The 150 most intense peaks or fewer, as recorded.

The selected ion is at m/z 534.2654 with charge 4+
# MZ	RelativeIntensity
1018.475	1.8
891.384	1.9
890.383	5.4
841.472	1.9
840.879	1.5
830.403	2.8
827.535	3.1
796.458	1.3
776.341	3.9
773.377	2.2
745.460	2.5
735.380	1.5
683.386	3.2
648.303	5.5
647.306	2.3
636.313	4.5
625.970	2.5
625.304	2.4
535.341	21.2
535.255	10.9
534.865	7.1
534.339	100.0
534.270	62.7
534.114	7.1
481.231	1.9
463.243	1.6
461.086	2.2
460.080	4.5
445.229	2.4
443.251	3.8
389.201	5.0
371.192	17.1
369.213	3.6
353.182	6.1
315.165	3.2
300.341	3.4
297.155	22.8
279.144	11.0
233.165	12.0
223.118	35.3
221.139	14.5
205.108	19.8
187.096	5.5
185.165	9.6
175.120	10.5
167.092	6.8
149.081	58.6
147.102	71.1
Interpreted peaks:
mz,ion
175.120,y1 +R
647.306,y5
776.341,y6 +E
890.383,y7 +N
1018.475,y8 +K
773.377,y13^2
830.403,y14^2 +N
625.304,y16^3 +DV
735.380,b13-H2O^2
233.165,a2
534.270,parent^4
891.384,y7 13C
Peptide matches:
  FLDVNKDNGLKNEELDDR: 0.90
Mods: none
Molecular formula: C90H144N26O34
Monoisotopic mass: 2133.0338 Da
Precursor error: -0.6 ppm
Matched intensity: 18%
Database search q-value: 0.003
Protein: P-type Ca(2+) transporter (PF3D7_0106300, Q76NN8)
Residues: 19-36
Taxon: Plasmodium falciparum
Neutral mass: 2133.032 Da

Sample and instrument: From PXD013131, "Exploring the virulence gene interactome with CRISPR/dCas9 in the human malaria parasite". The sample comes from Plasmodium falciparum 3D7. Digestion protease: trypsin. For these measurements the instrument was Q Exactive HF-X and fragmentation was done by HCD.